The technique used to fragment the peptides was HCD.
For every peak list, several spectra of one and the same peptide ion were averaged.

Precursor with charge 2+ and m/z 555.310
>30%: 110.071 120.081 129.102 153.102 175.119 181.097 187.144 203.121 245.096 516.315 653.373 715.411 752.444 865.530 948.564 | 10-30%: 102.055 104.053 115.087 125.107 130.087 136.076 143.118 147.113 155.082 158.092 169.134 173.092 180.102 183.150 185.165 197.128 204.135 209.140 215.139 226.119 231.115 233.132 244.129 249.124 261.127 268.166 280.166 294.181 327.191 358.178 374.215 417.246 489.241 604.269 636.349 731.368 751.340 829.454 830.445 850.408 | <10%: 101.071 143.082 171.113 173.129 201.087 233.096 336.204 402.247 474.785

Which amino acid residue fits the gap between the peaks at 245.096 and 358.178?
That is a gap of 113.082, so it matches leucine or isoleucine (L/I) (residue mass 113.084).

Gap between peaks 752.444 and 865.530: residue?
The spacing comes out at 113.086. That corresponds to leucine or isoleucine (L/I), residue mass 113.084.

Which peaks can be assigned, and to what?
mz,ion
175.119,y1 +R
417.246,y3 +LE
516.315,y4 +V
653.373,y5 +H
327.191,y5++
752.444,y6 +V
865.530,y7 +I
245.096,b2 +PM[Oxidation]
358.178,b3 +I
158.092,y1-NH3
636.349,y5-NH3
948.564,y8-CH4SO
181.097,b2-CH4SO
294.181,b3-CH4SO
336.204,internal-VHV
102.055,imm E
104.053,imm M
110.071,imm H

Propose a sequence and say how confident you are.
PM[Oxidation]IVHVLER [almost certain]

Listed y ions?
y1, y3, y4, y5, y6 and y7.